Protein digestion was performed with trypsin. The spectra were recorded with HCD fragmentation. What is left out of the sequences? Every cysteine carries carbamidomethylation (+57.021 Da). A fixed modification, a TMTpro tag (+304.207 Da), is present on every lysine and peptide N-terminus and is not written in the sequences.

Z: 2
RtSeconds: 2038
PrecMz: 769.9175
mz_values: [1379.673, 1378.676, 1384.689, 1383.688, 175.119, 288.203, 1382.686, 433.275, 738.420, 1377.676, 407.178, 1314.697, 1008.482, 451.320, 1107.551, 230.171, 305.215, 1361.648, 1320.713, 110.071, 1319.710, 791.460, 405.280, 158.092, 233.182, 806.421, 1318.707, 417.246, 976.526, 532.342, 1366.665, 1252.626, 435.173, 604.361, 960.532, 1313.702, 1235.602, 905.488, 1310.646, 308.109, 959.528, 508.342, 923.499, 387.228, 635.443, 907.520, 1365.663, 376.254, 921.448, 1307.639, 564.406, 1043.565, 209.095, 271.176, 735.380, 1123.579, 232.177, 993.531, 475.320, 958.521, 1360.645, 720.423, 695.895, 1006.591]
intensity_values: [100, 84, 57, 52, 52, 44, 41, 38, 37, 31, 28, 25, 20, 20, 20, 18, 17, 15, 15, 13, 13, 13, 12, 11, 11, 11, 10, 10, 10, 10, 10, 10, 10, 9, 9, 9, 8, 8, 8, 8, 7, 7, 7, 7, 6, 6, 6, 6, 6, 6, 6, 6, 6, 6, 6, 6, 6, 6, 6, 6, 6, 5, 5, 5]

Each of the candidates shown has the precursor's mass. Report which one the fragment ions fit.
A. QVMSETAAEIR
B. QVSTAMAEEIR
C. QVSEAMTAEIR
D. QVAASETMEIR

B (QVSTAMAEEIR). b and y ions that find a matching peak: 5 for A, 8 for B, 5 for C and 5 for D.

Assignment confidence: 90%
Assignments:
158.092,y1-NH3
175.119,y1
271.176,y2-NH3
288.203,y2
305.215,whole tag
405.280,a1
417.246,y3
433.275,b1
532.342,b2
720.423,b4
791.460,b5
993.531,b7